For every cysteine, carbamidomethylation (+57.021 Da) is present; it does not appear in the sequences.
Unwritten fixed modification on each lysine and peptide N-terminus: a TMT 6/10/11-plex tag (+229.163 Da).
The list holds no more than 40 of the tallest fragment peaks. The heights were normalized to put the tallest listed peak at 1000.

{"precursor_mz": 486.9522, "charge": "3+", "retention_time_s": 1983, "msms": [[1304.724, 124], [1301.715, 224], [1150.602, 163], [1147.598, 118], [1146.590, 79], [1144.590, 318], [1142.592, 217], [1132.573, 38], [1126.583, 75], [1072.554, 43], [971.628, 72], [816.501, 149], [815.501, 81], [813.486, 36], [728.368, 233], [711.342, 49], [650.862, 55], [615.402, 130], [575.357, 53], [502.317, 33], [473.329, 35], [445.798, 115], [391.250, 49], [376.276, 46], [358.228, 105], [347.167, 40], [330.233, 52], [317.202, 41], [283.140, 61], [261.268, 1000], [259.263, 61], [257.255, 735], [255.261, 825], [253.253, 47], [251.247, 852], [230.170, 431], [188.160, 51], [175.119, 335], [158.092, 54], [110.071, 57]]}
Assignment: SGKPGQVGDR (90%)
Formula: C56[13C]8H109N17[15N]2O19; Theoretical neutral mass: 1457.8356 Da; Intensity explained: 16%; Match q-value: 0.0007; Source protein: Collagen, type V/XI/XXIV/XXVII, alpha (MGAL_10B040765, A0A8B6G747)
Fragment matches: {"y1-NH3": 158.092, "y1": 175.119, "tag ion": 230.170, "b1": 317.202, "y3": 347.167, "y7-NH3": 711.342, "y7": 728.368}

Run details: In terms of species, the sample is from Mytilus galloprovincialis. Recorded for this sample: run type: fraction series; material: gills; mixed conditions: control, solvent control (acetone) and TDCPP 10 µg/L at 7 and 28 days; extract: high pH reversed-phase peptide fraction; fraction: fraction 5. Digestion protease: trypsin. Instrument for these spectra: LTQ Orbitrap Elite.